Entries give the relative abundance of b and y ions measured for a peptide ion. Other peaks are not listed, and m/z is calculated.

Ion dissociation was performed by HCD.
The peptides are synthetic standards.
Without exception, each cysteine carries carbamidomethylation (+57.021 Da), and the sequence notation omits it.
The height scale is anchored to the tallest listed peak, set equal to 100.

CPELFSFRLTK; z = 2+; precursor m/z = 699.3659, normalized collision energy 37
```
147.113=24 <y1>;
248.160=9 <y2>;
258.091=23 <b2>;
361.245=3 <y3>;
387.133=100 <b3>;
449.761=4 <y7 2+>;
500.217=9 <b4>;
517.346=7 <y4>;
619.351=6 <y10 2+>;
626.313=6 <b10 2+>;
664.414=15 <y5>;
751.446=52 <y6>;
898.515=96 <y7>;
1011.599=52 <y8>;
1140.641=36 <y9>;
1237.694=7 <y10>
```

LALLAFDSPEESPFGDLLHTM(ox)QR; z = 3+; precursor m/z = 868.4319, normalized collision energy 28
```
175.119=3 <y1>;
185.128=43 <b2>;
298.213=100 <b3>;
303.178=2 <y2>;
344.663=1 <y5 2+>;
401.205=1 <y6 2+>;
411.297=20 <b4>;
450.213=4 <y3>;
457.747=1 <y7 2+>;
482.334=18 <b5>;
543.772=1 <y9 2+>;
551.261=9 <y4>;
629.402=6 <b6>;
665.832=8 <y11 2+>;
688.320=12 <y5>;
709.348=7 <y12 2+>;
744.429=4 <b7>;
773.870=3 <y13 2+>;
801.404=5 <y6>;
831.461=3 <b8>;
838.391=2 <y14 2+>;
886.917=43 <y15 2+>;
914.488=4 <y7>;
930.433=34 <y16 2+>;
987.947=27 <y17 2+>;
1061.481=43 <y18 2+>;
1086.536=2 <y9>;
1097.000=42 <y19 2+>;
1153.542=13 <y20 2+>;
1210.084=2 <y21 2+>;
1233.604=1 <y10>;
1245.602=1 <y22 2+>;
1330.657=8 <y11>;
1417.689=3 <y12>;
1546.732=1 <y13>
```

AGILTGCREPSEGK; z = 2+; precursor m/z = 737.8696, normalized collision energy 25
```
147.113=22 <y1>;
204.134=100 <y2>;
242.150=65 <b3>;
333.177=16 <y3>;
355.234=22 <b4>;
456.282=16 <b5>;
517.262=80 <y5>;
560.756=41 <y10 2+>;
617.298=81 <y11 2+>;
636.306=6 <b12 2+>;
646.304=12 <y6>;
664.817=12 <b13 2+>;
673.334=6 <b7>;
673.840=36 <y12 2+>;
702.351=14 <y13 2+>;
802.405=7 <y7>;
829.435=11 <b8>;
958.477=89 <b9>;
962.436=14 <y8>;
1019.457=75 <y9>;
1055.530=8 <b10>;
1120.505=94 <y10>;
1142.562=11 <b11>;
1233.589=18 <y11>;
1271.605=77 <b12>;
1328.626=20 <b13>
```

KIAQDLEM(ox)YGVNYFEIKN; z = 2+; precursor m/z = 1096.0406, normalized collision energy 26
```
133.061=4 <y1>;
242.186=46 <b2>;
261.156=100 <y2>;
313.223=13 <b3>;
374.240=55 <y3>;
441.282=8 <b4>;
503.282=29 <y4>;
556.309=34 <b5>;
632.816=8 <b11 2+>;
650.351=25 <y5>;
669.393=20 <b6>;
689.837=17 <b12 2+>;
771.369=60 <b13 2+>;
798.436=35 <b7>;
813.414=20 <y6>;
844.903=20 <b14 2+>;
909.424=43 <b15 2+>;
927.457=34 <y7>;
945.471=21 <b8>;
965.966=13 <b16 2+>;
975.451=15 <y16 2+>;
1026.526=7 <y8>;
1030.014=28 <b17 2+>;
1031.993=9 <y17 2+>;
1083.547=38 <y9>;
1108.534=26 <b9>;
1165.556=7 <b10>;
1246.610=15 <y10>;
1264.624=30 <b11>;
1378.667=9 <b12>;
1393.646=12 <y11>;
1522.688=5 <y12>
```

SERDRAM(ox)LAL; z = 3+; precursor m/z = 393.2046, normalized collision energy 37
```
132.102=64 <y1>;
203.139=9 <y2>;
217.082=7 <b2>;
322.659=72 <b5 2+>;
358.178=69 <b6 2+>;
373.183=5 <b3>;
431.695=100 <b7 2+>;
488.210=15 <b4>;
715.348=3 <b6>;
862.384=2 <b7>
```

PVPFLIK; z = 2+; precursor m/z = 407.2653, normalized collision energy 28
```
147.113=5 <y1>;
197.128=29 <b2>;
260.197=6 <y2>;
294.181=1 <b3>;
309.205=13 <y5 2+>;
373.281=7 <y3>;
441.250=1 <b4>;
520.349=3 <y4>;
554.334=3 <b5>;
617.402=100 <y5>;
716.471=6 <y6>
```

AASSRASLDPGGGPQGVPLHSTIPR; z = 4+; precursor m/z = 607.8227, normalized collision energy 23
```
143.081=6 <b2>;
175.119=2 <y1>;
230.114=1 <b3>;
237.127=1 <b5 2+>;
316.162=1 <b7 2+>;
355.701=1 <y6 2+>;
430.217=11 <b9 2+>;
434.582=20 <y12 3+>;
453.589=7 <y13 3+>;
460.769=4 <y8 2+>;
472.597=4 <y14 3+>;
478.743=2 <b10 2+>;
507.254=4 <b11 2+>;
523.955=100 <y16 3+>;
535.765=4 <b12 2+>;
538.814=6 <y10 2+>;
544.284=2 <b6>;
562.297=14 <y17 3+>;
564.276=8 <b13 2+>;
573.336=1 <y5>;
619.318=2 <b20 3+>;
631.316=2 <b7>;
651.370=12 <y12 2+>;
708.391=8 <y14 2+>;
710.394=2 <y6>;
736.902=11 <y15 2+>;
744.400=6 <b8>;
762.737=14 <y23 3+>;
785.428=24 <y16 2+>;
786.416=13 <y24 3+>;
859.427=33 <b9>;
920.531=3 <y8>;
1013.501=1 <b11>;
1070.522=2 <b12>;
1127.544=4 <b13>
```